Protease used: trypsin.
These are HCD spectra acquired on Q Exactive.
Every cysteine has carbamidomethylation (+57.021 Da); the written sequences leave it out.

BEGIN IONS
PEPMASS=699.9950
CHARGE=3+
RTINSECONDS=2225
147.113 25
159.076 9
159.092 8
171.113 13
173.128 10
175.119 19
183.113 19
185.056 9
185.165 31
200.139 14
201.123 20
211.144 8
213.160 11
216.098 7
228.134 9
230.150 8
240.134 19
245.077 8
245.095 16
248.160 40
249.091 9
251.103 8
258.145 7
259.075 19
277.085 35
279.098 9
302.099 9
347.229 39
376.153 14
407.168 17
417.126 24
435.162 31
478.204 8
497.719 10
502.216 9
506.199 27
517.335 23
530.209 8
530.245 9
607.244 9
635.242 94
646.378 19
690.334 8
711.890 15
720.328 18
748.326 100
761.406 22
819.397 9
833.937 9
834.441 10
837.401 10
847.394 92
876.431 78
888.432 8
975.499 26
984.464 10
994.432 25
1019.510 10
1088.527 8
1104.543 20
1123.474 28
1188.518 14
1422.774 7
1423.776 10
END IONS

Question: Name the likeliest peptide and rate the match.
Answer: [-17.0265]-QEGHAELVM[+15.9949]EVDDEGIVTK
Conf.: 99%

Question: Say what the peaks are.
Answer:
- y1+, 147.113
- internal GI, 171.113
- internal VT-CO, 173.128
- internal VT-H2O, 183.113
- internal LV-CO, 185.165
- internal VT, 201.123
- internal LV, 213.160
- y2-H2O+, 230.150
- internal DE, 245.077
- y2+, 248.160
- internal M[+15.9949]E-CO, 249.091
- internal M[+15.9949]E-H2O, 259.075
- internal M[+15.9949]E, 277.085
- internal DEG, 302.099
- y3+, 347.229
- internal VM[+15.9949]E, 376.153
- a4+, 407.168
- internal DDEG, 417.126
- b4+, 435.162
- a5+, 478.204
- b9++, 497.719
- b5+, 506.199
- y5+, 517.335
- a6+, 607.244
- b6+, 635.242
- y6+, 646.378
- a7+, 720.328
- b7+, 748.326
- y7+, 761.406
- a8+, 819.397
- b8+, 847.394
- y8+, 876.431
- y9+, 975.499
- b9+, 994.432
- y10+, 1104.543
- b10+, 1123.474